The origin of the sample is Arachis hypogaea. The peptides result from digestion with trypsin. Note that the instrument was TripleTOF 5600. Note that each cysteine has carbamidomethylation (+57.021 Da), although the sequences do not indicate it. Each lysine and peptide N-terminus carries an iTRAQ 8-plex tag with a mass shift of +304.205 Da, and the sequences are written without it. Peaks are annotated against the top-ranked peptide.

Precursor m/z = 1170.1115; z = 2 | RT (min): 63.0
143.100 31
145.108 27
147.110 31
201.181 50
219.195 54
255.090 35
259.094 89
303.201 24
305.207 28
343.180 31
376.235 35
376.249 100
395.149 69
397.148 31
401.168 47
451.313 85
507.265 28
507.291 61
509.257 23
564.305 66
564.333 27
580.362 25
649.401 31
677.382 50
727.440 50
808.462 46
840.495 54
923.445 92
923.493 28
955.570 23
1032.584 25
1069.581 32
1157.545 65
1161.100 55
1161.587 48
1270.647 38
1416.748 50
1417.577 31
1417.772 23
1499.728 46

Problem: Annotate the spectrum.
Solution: y1 (451.31), y2 (580.36), y3 (727.44), y4 (840.50), y5 (955.57), y6 (1069.58), y9 (1416.75), b1 (376.25), b2 (507.29), b3 (564.31), b4 (677.38), b5 (808.46), b6 (923.45), b8 (1157.55), b9 (1270.65), b11 (1499.73), a4 (649.40), prec-H2O++ (1161.10), prec-NH3++ (1161.59), whole tag (305.21), y9 13C (1417.77)

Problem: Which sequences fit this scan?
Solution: AMGIMN(+0.98)SFINDIFEK 99%

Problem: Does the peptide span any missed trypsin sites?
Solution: It has none.

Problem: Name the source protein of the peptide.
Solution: Histone H2B (Ahy_A01g003225, A0A445ESG0), residues 79 to 93 (other genes whose proteins hold it: 6).

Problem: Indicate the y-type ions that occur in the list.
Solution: y1, y2, y3, y4, y5, y6 and y9.